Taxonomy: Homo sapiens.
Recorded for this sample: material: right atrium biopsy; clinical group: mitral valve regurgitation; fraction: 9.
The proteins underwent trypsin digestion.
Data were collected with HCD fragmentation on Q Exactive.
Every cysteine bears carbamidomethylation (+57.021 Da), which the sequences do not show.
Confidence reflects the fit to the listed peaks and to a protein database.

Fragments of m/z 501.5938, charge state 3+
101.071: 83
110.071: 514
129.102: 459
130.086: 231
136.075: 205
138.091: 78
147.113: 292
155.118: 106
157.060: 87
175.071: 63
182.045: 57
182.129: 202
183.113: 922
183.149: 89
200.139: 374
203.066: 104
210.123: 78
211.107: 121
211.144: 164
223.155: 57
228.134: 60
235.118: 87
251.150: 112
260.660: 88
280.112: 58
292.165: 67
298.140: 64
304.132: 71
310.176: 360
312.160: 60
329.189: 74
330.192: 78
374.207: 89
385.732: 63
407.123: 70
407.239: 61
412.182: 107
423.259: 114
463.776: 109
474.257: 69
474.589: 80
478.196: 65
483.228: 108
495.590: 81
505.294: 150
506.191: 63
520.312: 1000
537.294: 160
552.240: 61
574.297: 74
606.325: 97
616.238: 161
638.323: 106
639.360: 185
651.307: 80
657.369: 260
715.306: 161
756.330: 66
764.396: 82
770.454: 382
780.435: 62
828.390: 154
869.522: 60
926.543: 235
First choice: QVSDM(ox)GVIHPLYK - confident, 99%
Molecular formula: C67H107N17O20S | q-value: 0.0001 | Protein match: Beta-sarcoglycan (SGCB, Q16585) | Position in protein: 112-124 | Observed mass: 1501.760 Da | Order taken from the database: Q1-V2, S3-D4
Matched peaks: 147.113 (y1+); 310.176 (y2+); 423.259 (y3+); 520.312 (y4+); 260.660 (y4++); 657.369 (y5+); 329.189 (y5++); 770.454 (y6+); 385.732 (y6++); 869.522 (y7+); 926.543 (y8+); 463.776 (y8++); 537.294 (y9++); 638.323 (y11++); 228.134 (b2+); 129.102 (y1-H2O+); 130.086 (y1-NH3+); 292.165 (y2-H2O+); 505.294 (y9-CH4SO++); 606.325 (y11-CH4SO++); 210.123 (b2-H2O+); 211.107 (b2-NH3+); 298.140 (b3-NH3+); 412.182 (b4-H2O+); 616.238 (b6-H2O+); 715.306 (b7-H2O+); 828.390 (b8-H2O+); 483.228 (b9-H2O++); 101.071 (a1+); 200.139 (a2+); 495.590 (precursor-H2O+++); 175.071 (internal SD-CO); 183.149 (internal PL-CO); 203.066 (internal SD); 211.144 (internal PL); 223.155 (internal IH-CO); 235.118 (internal HP); 251.150 (internal IH); 304.132 (internal M(ox)GV); 374.207 (internal PLY); 407.123 (internal SDM(ox)G); 407.239 (internal GVIH); 110.071 (immonium H); 136.075 (immonium Y)